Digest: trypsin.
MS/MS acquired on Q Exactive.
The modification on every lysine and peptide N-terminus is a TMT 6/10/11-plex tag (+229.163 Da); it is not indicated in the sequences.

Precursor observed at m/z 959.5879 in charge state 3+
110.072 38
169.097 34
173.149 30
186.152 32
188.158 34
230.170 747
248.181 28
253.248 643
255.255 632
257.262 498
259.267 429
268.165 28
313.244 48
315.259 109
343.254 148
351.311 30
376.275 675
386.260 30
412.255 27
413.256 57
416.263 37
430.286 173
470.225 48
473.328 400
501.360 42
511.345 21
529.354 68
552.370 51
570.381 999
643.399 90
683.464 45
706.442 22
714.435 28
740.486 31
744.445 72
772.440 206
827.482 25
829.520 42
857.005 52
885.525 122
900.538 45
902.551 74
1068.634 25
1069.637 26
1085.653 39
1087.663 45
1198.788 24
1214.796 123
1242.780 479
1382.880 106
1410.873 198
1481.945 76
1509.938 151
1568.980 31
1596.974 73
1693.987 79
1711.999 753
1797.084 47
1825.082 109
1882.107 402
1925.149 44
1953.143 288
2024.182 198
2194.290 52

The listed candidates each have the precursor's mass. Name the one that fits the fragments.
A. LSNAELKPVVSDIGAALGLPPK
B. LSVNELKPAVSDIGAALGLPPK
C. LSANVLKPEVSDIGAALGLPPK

LSVNELKPAVSDIGAALGLPPK, listed as B.

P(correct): 99%
Annotation: 570.381 y3, 1711.999 b12, 230.170 cleaved tag, 376.275 y1, 1242.780 b7, 1882.107 b14, 473.328 y2, 1953.143 b15, 772.440 b5, 2024.182 b16, 1410.873 b9, 430.286 b2, 1509.938 b10, 343.254 b1, 885.525 b6, 315.259 a1, 1825.082 b13, 1382.880 a9, 643.399 b4, 1693.987 b12-H2O, 1481.945 a10, 1596.974 b11, 744.445 a5, 529.354 b3, 2194.290 b18, 552.370 y3-H2O, 470.225 int PAVSD, 1797.084 a13, 683.464 y4, 1925.149 a15, 501.360 a3, 169.097 int PA, 1568.980 a11, 740.486 y5, 268.165 int PAV, 714.435 int NELK, 511.345 b3-H2O